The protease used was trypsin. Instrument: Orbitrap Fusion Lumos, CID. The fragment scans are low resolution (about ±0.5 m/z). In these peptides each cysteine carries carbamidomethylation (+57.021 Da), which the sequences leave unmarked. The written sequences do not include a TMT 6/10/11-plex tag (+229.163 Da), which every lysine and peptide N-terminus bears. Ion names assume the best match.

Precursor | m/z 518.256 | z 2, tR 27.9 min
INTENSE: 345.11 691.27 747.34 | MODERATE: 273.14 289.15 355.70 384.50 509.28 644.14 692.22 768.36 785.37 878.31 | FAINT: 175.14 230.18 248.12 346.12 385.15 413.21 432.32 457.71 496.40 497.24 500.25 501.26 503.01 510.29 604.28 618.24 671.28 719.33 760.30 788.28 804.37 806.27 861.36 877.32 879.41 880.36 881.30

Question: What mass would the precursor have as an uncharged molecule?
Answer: 1034.497 Da, found by subtracting 1.00728 from the m/z and multiplying the difference by 2.

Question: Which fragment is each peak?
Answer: {"y6+": 691.27, "b1+": 345.11, "b4+": 747.34, "y3+": 289.15, "precursor-H2O++": 509.28, "y6+ iso1": 692.22, "b6+": 861.36, "b3+": 618.24, "b2+": 432.32, "y5+": 604.28, "b5+": 804.37, "y1+": 175.14, "a4+": 719.33}

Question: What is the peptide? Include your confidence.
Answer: DSWEGGR (very likely)

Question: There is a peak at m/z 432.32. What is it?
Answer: The signal at m/z 432.32 is annotated b2+: the first 2 residues (DS), charge 1+.

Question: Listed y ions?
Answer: y1, y3, y5 and y6.

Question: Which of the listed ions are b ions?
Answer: b1, b2, b3, b4, b5 and b6.